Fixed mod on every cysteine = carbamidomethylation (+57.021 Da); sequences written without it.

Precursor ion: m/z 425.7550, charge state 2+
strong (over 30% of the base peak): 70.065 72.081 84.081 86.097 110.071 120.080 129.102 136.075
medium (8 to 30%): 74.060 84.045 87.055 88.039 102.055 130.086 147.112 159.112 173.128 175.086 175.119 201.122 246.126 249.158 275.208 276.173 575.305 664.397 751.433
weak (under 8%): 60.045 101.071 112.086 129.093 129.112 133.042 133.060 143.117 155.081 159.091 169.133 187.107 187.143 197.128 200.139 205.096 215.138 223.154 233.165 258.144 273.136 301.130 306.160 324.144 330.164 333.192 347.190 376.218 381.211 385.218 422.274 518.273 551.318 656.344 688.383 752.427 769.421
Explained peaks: 147.112 is y1 +K, 275.208 is y2 +K, 422.274 is y3 +F, 551.318 is y4 +E, 664.397 is y5 +L, 751.433 is y6 +S, 376.218 is y6²⁺, 187.107 is b2 +VS, 129.102 is y1-H2O, 130.086 is y1-NH3, 159.112 is a2, 173.128 is internal SL-CO, 201.122 is internal SL, 330.164 is internal SLE, 60.045 is Imm-S, 72.081 is Imm-V, 84.045 is Imm-E-H2O, 84.081 is Imm-K-NH3, 86.097 is Imm-L/I, 102.055 is Imm-E, 120.080 is Imm-F
What it could be:
* VSLEFKK	almost certain
Elemental formula: C40H67N9O11; Monoisotopic mass: 849.4960 Da; Matched intensity: 63%; Bonds covered: 6 of 6; Source protein: Transglutaminase-like domain-containing protein (MEDL_2369, A0A8S3PUC9); Position in protein: 390-396; Measured neutral mass: 849.495 Da; Order not fixed by the main ion series: none

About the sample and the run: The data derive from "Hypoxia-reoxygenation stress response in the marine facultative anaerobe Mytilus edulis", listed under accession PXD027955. Material from Mytilus edulis was analysed. Conditions of this sample: material: digestive gland mitochondria; extract: phosphoprotein enrichment; treatment: normoxic control. The enzyme used for digestion was trypsin. The instrument was Q Exactive.